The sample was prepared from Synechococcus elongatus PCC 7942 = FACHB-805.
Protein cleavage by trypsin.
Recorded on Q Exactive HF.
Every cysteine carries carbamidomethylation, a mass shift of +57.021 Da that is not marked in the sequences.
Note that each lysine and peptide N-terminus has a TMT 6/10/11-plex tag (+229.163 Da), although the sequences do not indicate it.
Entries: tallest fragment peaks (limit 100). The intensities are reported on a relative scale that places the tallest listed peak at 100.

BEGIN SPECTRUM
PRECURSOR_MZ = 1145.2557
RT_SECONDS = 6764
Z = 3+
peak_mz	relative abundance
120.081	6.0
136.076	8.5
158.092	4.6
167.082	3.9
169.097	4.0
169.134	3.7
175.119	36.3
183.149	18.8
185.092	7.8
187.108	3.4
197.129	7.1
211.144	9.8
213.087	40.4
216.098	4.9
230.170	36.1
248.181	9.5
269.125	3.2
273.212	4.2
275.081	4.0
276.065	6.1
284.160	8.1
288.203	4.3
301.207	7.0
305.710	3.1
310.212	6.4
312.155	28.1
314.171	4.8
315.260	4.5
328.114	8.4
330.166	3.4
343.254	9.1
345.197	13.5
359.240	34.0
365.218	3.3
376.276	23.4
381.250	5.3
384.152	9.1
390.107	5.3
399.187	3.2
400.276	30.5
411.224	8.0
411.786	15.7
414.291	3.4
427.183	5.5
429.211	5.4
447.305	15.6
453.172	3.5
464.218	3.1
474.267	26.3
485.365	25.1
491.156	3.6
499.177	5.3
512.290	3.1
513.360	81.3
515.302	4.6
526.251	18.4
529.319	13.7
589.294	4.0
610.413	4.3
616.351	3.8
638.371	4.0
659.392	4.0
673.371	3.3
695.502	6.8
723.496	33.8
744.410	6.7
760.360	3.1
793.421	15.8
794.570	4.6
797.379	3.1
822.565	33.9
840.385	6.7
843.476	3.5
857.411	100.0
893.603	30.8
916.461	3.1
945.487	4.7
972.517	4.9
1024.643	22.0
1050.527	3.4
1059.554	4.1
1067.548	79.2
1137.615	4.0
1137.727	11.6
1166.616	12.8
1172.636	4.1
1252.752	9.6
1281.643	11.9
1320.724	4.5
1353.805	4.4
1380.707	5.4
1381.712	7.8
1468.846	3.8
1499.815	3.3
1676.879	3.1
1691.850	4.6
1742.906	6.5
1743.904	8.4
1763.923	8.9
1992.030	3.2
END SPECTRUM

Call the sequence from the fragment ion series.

The precursor ion (m/z 1145.2557, charge 3+) has a neutral mass of 3432.745 Da.

Take water plus a proton (19.018) as the start and read the y series from the C-terminus:
y1 175.119: +156.101 = R
y2 288.203: +113.084 = L/I
y3 359.240: +71.037 = A
y4 474.267: +115.027 = D
y5 589.294: +115.027 = D
y7 760.360: +171.066 = maybe G + N; order not shown
y8 857.411: +97.051 = P
y10 1067.548: +210.137 = maybe L/I + P; order not shown
y11 1166.616: +99.068 = V
y12 1281.643: +115.027 = D
y13 1380.707: +99.064 = V
y 1691.850: +311.143 = a stretch that the mass alone does not identify
Final y -> MH+: 1741.90 = a stretch that the mass alone does not identify

b-ion ladder, read starting at the N-terminus, from a single proton (1.007):
b1 343.254: +342.247 = L/I with the terminal +229.16
b2 400.276: +57.022 = G
b3 513.360: +113.084 = L/I
b4 610.413: +97.053 = P
b5 723.496: +113.083 = L/I
b6 822.565: +99.069 = V
b7 893.603: +71.038 = A
b8 1024.643: +131.040 = M
b9 1137.727: +113.084 = L/I
b10 1252.752: +115.025 = D
b11 1353.805: +101.053 = T
b 1742.906: +389.101 = a stretch that the mass alone does not identify

That gives LGLPLVAMLDT<389.101><311.143>VDV<210.137>P<171.066>DDALR; these steps do not settle the rest. L stands for leucine or isoleucine, which have the same mass.

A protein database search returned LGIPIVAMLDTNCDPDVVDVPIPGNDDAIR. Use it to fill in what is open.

- NC[Carbamidomethyl]D: calculated 389.101, observed 389.101
- PDV: calculated 311.148, observed 311.143
- PI: calculated 210.137, observed 210.137
- GN: calculated 171.064, observed 171.066
Its calculated mass is 3432.747 Da, and the precursor gives 3432.745.

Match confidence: 0.99
Interpreted peaks: 175.12 y1 | 288.20 y2 | 359.24 y3 | 474.27 y4 | 589.29 y5 | 760.36 y7 | 857.41 y8 | 429.21 y8^2+ | 1067.55 y10 | 1166.62 y11 | 1281.64 y12 | 1380.71 y13 | 1691.85 y16 | 343.25 b1 | 400.28 b2 | 513.36 b3 | 610.41 b4 | 723.50 b5 | 822.57 b6 | 893.60 b7 | 1024.64 b8 | 1137.73 b9 | 1252.75 b10 | 1353.81 b11 | 1742.91 b14 | 158.09 y1-NH3 | 840.39 y8-NH3 | 1050.53 y10-NH3 | 315.26 a1 | 485.37 a3 | 695.50 a5 | 794.57 a6 | 169.13 int(VP-CO) | 183.15 int(IP-CO) | 185.09 int(DP-CO) | 197.13 int(VP) | 211.14 int(IP) | 213.09 int(DP) | 216.10 int(TN) | 269.13 int(PGN) | 275.08 int(NC) | 276.07 int(CD) | 310.21 int(PIV) | 312.16 int(PDV) | 314.17 int(DVV) | 328.11 int(DPD) | 330.17 int(LDT) | 365.22 int(PIPG) | 381.25 int(GIPI) | 384.15 int(PGND) | 390.11 int(NCD) | 411.22 int(PDVV) | 427.18 int(DPDV) | 491.16 int(DTNC) | 499.18 int(PGNDD) | 512.29 int(PIVAM) | 526.25 int(PDVVD) | 230.17 whole tag | 1381.71 y13 13C | 1743.90 b14 13C